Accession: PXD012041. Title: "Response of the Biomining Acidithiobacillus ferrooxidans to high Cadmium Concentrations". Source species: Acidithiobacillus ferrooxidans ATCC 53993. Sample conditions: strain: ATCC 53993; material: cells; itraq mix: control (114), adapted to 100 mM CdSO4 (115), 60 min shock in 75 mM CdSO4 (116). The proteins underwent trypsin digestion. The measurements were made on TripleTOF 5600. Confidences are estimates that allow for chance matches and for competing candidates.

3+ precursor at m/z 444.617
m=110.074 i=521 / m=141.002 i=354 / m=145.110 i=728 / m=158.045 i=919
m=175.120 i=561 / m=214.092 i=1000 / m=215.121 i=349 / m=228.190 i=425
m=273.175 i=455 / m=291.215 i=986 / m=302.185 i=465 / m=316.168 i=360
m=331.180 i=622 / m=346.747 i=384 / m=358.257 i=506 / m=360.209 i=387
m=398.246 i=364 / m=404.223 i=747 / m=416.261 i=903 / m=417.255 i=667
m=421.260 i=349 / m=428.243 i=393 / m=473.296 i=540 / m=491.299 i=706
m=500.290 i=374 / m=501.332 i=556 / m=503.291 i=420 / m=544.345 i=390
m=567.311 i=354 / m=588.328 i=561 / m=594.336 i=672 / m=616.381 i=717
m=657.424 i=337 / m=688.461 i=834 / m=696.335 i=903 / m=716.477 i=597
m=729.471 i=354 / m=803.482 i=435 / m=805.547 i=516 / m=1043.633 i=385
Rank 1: [iTRAQ4plex]-ADK[iTRAQ4plex]LLVATGR
Confidence: high
Chemical formula: C53[13C]6H106N16[15N]2O16
Monoisotopic mass: 1330.8176 Da
Intensity explained: 23%
Bond coverage: 6 of 9
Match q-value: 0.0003
Source protein: Mercuric reductase (merA, P17239)
Order taken from the database: A1-D2, A7-G9
Interpreted peaks:
intact tag 145.11
y1 175.12
b3²⁺ 302.19
b2 331.18
y4 404.22
y8²⁺ 501.33
y5 503.29
y6 616.38
y7 729.47